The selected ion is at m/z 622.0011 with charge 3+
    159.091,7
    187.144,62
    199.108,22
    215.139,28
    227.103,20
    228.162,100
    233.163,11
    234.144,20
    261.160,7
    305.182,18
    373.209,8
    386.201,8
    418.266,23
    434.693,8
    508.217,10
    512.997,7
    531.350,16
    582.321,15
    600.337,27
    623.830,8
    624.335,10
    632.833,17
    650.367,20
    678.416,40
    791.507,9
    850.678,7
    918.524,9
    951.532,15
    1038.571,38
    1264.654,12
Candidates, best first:
#1 TLASLNPESC[+57.0215]LFIIASK (99%)
Mods: carbamidomethylation on C10
Formula: C83H138N20O26S
Precursor error: +0.2 ppm
Intensity explained: 72%
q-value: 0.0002
Neutral mass: 1862.981 Da
Order not shown by the fragments: T1-L2, A3-S4, L5-N6, P7-E8, S16-K17
Fragment assignments: {"234.144": "y2+", "305.182": "y3+", "418.266": "y4+", "531.350": "y5+", "678.416": "y6+", "791.507": "y7+", "951.532": "y8+", "1038.571": "y9+", "1264.654": "y11+", "632.833": "y11++", "215.139": "b2+", "373.209": "b4+", "600.337": "b6+", "623.830": "y11-H2O++", "582.321": "b6-H2O+", "187.144": "a2+", "199.108": "internal-PE-CO", "227.103": "internal-PE", "233.163": "internal-LF-CO", "261.160": "internal-LF", "386.201": "internal-ASLN", "624.335": "y11-H2O++ isotope"}

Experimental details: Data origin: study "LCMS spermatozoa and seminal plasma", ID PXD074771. Taxonomy: Equus caballus. Sample conditions: material: spermatozoa (semen pellet). enzyme=trypsin. MS instrument: Q Exactive HF | fragmentation: HCD.